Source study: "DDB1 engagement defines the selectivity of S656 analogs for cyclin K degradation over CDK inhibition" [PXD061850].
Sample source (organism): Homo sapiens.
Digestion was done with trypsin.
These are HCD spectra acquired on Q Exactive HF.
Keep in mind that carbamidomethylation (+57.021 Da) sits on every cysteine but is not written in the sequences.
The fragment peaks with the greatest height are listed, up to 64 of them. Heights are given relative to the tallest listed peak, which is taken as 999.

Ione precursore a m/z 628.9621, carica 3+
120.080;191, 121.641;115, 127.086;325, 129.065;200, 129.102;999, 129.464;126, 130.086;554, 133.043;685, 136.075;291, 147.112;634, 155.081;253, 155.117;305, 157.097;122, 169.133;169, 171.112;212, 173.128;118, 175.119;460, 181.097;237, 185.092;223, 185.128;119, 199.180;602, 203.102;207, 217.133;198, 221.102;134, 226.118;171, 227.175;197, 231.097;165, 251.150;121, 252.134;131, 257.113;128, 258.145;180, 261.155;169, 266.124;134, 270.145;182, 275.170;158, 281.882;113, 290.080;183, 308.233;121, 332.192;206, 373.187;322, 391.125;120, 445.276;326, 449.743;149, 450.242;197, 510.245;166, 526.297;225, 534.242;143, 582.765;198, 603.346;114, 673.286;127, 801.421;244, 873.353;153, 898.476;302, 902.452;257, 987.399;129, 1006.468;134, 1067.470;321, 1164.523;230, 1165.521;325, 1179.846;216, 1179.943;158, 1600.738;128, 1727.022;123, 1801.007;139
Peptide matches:
1. [Delta:H(2)C(2)]-KDEESGGGSNPFQHLEK	long shot
Measured neutral mass: 1883.864 Da
Fragment annotation: 129.102 y(1)-18 | 147.112 y(1) | 130.086 y(1)-17 | 373.187 PFQ internal | 155.117 b(1) | 898.476 y(7) | 801.421 y(6) | 526.297 y(4) | 120.080 imm. F | 270.145 b(2) | 258.145 y(2)-18 | 510.245 PFQH internal | 873.353 b(9) | 449.743 y(7)^2 | 252.134 b(2)-18 | 987.399 b(10)